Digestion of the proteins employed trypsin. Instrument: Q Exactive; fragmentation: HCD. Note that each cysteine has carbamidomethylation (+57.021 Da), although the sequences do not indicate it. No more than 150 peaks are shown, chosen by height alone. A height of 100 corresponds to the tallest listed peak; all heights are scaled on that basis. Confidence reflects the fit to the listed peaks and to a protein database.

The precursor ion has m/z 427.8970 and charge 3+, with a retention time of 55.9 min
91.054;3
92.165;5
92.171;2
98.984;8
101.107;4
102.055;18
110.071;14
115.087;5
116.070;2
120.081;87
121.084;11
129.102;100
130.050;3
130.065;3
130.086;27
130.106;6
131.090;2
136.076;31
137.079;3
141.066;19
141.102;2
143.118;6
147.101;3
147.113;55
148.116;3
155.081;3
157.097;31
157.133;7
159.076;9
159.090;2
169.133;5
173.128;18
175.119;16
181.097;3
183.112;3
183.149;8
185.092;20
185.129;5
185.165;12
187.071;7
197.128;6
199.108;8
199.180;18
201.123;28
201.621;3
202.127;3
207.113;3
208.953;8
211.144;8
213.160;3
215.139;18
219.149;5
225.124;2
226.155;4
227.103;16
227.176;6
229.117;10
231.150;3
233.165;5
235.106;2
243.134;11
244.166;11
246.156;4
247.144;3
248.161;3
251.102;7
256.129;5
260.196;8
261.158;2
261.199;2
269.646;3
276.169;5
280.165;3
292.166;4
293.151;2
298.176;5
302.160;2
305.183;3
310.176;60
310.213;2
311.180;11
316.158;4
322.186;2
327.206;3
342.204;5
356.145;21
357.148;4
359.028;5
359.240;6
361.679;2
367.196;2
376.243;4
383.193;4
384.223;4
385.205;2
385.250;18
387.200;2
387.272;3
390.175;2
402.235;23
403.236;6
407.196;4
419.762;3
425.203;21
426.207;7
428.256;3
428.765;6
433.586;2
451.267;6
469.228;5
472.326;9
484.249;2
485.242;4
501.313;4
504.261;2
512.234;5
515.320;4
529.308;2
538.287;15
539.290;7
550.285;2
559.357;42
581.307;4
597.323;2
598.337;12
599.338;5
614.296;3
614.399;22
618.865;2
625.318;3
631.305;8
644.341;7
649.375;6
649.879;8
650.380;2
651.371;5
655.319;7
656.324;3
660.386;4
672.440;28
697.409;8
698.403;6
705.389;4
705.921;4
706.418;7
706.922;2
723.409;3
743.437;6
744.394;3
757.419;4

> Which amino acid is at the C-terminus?
K (lysine).

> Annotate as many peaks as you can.
147.113 = y1+, 310.176 = y2+, 425.203 = y3+, 538.287 = y4+, 269.646 = y4++, 651.371 = y5+, 276.169 = b2+, 631.305 = b5+, 316.158 = b5++, 744.394 = b6+, 129.102 = y1-H2O+, 130.086 = y1-NH3+, 292.166 = y2-H2O+, 293.151 = y2-NH3+, 407.196 = y3-H2O+, 485.242 = b4-NH3+, 342.204 = int(LID), 356.145 = int(PEE), 469.228 = int(PEEL), 101.107 = imm K, 102.055 = imm E, 120.081 = imm F, 136.076 = imm Y, 121.084 = imm F M+1, 131.090 = y1-NH3+ M+1, 137.079 = imm Y M+1, 148.116 = y1+ M+1, 311.180 = y2+ M+1, 357.148 = int(PEE) M+1, 426.207 = y3+ M+1, 539.290 = y4+ M+1

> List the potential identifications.
FKPEELIDYK, probability 99%